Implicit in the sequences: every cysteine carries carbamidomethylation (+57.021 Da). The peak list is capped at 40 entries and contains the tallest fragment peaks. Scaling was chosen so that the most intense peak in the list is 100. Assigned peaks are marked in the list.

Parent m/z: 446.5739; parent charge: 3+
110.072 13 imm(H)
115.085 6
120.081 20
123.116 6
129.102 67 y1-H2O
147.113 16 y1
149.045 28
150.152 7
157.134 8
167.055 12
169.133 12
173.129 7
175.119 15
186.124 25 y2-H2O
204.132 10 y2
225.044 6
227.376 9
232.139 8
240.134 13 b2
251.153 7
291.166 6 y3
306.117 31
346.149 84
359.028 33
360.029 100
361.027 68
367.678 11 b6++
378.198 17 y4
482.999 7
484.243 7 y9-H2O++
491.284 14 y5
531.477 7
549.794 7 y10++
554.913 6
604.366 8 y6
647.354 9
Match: (pyro)-QKIEDHLLSSGK (0.99)
Molecular formula: C58H96N16O20
Explained intensity: 30%
Cleavages seen: 7 of 11
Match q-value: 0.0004
Protein's organism: Homo sapiens
Stretches of unproven order: Q1-K2, I3-H6

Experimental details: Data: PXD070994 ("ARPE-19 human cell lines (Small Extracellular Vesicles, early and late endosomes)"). Sample from Homo sapiens. Recorded for this sample: strain: ARPE-19; material: small extracellular vesicles. Proteolysis was carried out with trypsin. Data acquired on Q Exactive HF.